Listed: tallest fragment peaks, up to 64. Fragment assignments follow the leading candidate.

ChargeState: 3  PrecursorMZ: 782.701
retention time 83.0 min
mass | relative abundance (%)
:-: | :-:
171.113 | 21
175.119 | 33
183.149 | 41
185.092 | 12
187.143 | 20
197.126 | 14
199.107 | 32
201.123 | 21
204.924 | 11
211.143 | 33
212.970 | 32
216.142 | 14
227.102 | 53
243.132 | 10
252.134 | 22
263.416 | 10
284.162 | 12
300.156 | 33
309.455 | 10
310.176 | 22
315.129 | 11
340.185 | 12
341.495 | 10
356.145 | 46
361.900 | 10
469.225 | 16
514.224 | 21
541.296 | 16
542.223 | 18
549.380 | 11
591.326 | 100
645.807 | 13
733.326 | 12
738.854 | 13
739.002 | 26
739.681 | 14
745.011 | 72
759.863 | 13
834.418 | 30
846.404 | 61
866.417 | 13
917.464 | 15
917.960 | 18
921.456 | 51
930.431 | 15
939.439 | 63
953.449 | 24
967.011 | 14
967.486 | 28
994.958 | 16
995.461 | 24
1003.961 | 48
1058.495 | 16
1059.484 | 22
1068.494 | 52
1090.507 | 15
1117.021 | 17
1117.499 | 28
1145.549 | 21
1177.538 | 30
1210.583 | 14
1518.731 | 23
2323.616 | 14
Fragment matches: y1+ +R (175.12), y5+ (591.33), y7+ +GW[+31.9898] (866.42), y8+ +S (953.45), y9+ +H (1090.51), y10+ +S (1177.54), y12++ +WL (738.85), y14++ +SQ (846.40), y15++ +W (939.44), y16++ +E (1003.96), y17++ +E (1068.49), y18+++ +P (745.01), b2+ +LP (211.14), b3+ +E (340.19), b4+ +E (469.23), y15-H2O++ (930.43), y16-H2O++ (994.96), y17-H2O++ (1059.48), a2+ (183.15), int. PE-CO (199.11), int. LS (201.12), int. PE (227.10), int. PEE (356.15), int. PEEW (542.22), y16-H2O++ isotope (995.46)
Putative IDs:
#1 LPEEWSQWLSHSGW[+31.9898]PGYVR (prob. 0.85)
#2 something else (prob. 0.15)
Molecular formula: C109H148N28O31 | Calculated monoisotopic mass: 2345.0865 Da | Backbone bonds with an ion: 12 of 18 | From protein: Heat shock protein beta-1 (HSPB1, Q3T149) | Protein positions: 39-57 | Taxon: Bos taurus | Residues whose order the peaks leave open: S6-Q7, W8-L9, G13-W14, P15-V18

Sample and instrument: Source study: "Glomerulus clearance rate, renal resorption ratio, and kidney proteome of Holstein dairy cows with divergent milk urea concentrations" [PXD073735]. The sample derives from Bos taurus. Sample details: strain: German Holstein; material: kidney cortex and medulla; medium: total mixed ration, 15% crude protein. The proteins had been digested by trypsin. Data acquired on Q Exactive HF.